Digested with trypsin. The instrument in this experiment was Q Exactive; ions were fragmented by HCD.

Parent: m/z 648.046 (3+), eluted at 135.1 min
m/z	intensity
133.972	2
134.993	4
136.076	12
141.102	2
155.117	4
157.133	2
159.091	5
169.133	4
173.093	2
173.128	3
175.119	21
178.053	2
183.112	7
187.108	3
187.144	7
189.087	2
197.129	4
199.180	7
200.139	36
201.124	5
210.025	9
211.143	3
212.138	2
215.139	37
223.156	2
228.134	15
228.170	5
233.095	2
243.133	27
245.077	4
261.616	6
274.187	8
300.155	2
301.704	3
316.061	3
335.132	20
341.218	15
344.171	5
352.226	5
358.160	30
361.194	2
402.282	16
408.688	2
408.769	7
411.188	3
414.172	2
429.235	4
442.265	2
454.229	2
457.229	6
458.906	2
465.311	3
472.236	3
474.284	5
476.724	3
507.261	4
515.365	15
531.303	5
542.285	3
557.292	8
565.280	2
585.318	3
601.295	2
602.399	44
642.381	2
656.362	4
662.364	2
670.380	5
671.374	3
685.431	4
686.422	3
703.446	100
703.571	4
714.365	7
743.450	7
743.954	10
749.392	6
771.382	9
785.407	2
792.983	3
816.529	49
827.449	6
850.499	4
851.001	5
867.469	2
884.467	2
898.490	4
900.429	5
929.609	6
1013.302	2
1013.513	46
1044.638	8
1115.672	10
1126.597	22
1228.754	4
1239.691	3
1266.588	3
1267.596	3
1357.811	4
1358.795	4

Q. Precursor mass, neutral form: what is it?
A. 1941.116 Da, found by subtracting 1.00728 from the m/z and multiplying the difference by 3.

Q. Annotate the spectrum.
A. {"y(6)+": 703.446, "y(7)+": 816.529, "b(9)+": 1013.513, "y(5)+": 602.399, "a(2)+": 215.139, "b(3)+": 358.160, "b(2)+": 243.133, "b(10)+": 1126.597, "y(1)+": 175.119, "y(3)+": 402.282, "y(4)+": 515.365, "y(10)+": 1115.672, "y(13)++ isotope": 743.954, "y(9)+": 1044.638, "y(2)+": 274.187, "int(SL-H2O)": 183.112, "y(13)++": 743.450, "y(7)++": 408.769, "b(6)+": 714.365, "b(7)+": 827.449, "y(8)+": 929.609, "b(4)+": 457.229, "y(6)++": 352.226, "y(15)++ isotope": 851.001, "int(VK)": 228.170, "int(SL)": 201.124, "a(4)+": 429.235, "y(12)+": 1357.811, "int(ED)": 245.077, "y(6)-H2O+": 685.431, "y(15)++": 850.499, "b(9)++": 507.261, "b(8)+": 898.490, "y(11)+": 1228.754, "y(14)++": 792.983, "int(EDVK)": 472.236, "y(6)-NH3+": 686.422, "y(8)++": 465.311, "b(11)+": 1239.691, "b(5)+": 585.318, "int(SL-CO)": 173.128, "y(5)++": 301.704, "int(TS)": 189.087, "int(IAD)": 300.155, "int(KEIA)": 442.265}

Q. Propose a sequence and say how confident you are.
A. LEDVKEIADILTSLKVR
Est. probability: 0.99

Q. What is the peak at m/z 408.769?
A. m/z 408.769 is due to y(7)++, that is, the last 7 residues (LTSLKVR), charge 2+.

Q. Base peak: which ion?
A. Identity of m/z 703.446: y(6)+ - the last 6 residues (TSLKVR), charge 1+.